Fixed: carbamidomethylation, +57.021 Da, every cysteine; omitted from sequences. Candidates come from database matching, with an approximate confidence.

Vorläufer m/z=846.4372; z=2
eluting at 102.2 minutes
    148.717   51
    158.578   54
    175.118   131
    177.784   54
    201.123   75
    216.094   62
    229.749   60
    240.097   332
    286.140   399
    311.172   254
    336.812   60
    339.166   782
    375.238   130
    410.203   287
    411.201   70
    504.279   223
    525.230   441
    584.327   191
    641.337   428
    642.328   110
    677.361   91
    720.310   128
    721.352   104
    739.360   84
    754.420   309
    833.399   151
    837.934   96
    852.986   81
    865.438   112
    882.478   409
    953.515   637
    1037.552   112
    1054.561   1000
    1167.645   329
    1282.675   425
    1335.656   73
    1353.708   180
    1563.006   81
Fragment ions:
y_1 +R	175.118
y_3 +LS	375.238
y_4 +E	504.279
y_5 +H	641.337
y_6 +L	754.420
y_7 +Q	882.478
y_8 +A	953.515
y_9 +T	1054.561
y_10 +L	1167.645
y_10++	584.327
y_11 +D	1282.675
y_12 +A	1353.708
y_12++	677.361
b_2 +[Gln->pyro-Glu]-QQ	240.097
b_3 +V	339.166
b_4 +A	410.203
b_5 +D	525.230
b_7 +LT	739.360
b_7-H2O	721.352
a_3	311.172
int(LS)	201.123
int(VAD)	286.140
Proposed peptide: [Gln->pyro-Glu]-QQVADLTAQLHELSR [firm]
Mods: cyclisation to pyroglutamate on the N-terminus | Formula: C72H118N22O25 | Theoretical neutral mass: 1690.8638 Da | Share of listed intensity explained: 84% | Bond coverage: 12 of 14 | Source protein: Disheveled-associated activator of morphogenesis 1 (DAAM1, Q9Y4D1) | Protein positions: 506-520 | Organism: Homo sapiens

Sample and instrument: The sample derives from Homo sapiens. Conditions of this sample: material: retinal pigment epithelium, organelle-enriched fraction; clinical group: no AMD (Minnesota Grading System stage 1). Proteins were cut into peptides with trypsin. MS/MS acquired on Orbitrap Fusion Lumos.